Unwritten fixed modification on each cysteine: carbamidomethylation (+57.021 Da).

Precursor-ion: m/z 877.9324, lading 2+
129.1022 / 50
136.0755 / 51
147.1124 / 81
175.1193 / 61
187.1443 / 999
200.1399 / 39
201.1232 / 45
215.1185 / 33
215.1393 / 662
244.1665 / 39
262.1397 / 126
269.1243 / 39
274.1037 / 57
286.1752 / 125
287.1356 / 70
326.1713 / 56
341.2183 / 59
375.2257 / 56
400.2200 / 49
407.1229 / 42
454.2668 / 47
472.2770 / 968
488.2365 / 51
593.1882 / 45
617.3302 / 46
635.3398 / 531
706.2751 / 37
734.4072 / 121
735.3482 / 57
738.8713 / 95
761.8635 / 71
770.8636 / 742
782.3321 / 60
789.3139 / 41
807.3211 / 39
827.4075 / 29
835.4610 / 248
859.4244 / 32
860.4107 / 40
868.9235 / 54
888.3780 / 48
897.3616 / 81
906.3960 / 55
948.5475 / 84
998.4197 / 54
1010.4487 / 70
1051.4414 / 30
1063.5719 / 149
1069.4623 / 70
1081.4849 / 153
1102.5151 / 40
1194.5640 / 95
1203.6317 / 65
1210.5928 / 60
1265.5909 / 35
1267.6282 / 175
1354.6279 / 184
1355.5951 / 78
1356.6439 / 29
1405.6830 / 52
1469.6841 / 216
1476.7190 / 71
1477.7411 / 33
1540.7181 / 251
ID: TIAN(+0.98)SGM(+15.99)DLTVYPLDK, probability 75%
Fragment annotation:
129.1022 y1-H2O
136.0755 imm Y
147.1124 y1
187.1443 a2
201.1232 internal TV
215.1393 b2
262.1397 y2
274.1037 internal AN(+0.98)S
286.1752 b3
326.1713 internal PLD
375.2257 y3
407.1229 internal N(+0.98)SGM(+15.99)
454.2668 y4-H2O
472.2770 y4
488.2365 b5
617.3302 y5-H2O
635.3398 y5
734.4072 y6
735.3482 y13²⁺
761.8635 y14-H2O²⁺
770.8636 y14²⁺
789.3139 b8-H2O
807.3211 b8
827.4075 y15²⁺
835.4610 y7
868.9235 prec-H2O²⁺
948.5475 y8
1063.5719 y9
1102.5151 b11-H2O
1203.6317 y11-CH4SO
1210.5928 y10
1265.5909 b12-H2O
1267.6282 y11
1405.6830 y13-CH4SO
1469.6841 y13
1476.7190 y14-CH4SO
1540.7181 y14

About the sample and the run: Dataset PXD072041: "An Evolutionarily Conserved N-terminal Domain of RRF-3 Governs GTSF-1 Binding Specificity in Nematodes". Species listed for the study: Caenorhabditis briggsae and Pristionchus pacificus. Experimental condition: material: whole animals (gravid adults); genotype: wild type; treatment: IgG control (rabbit IgG); time: adult; extract: immunoprecipitation. Proteolysis was carried out with trypsin. Instrument: Q Exactive Plus (fragmentation by HCD).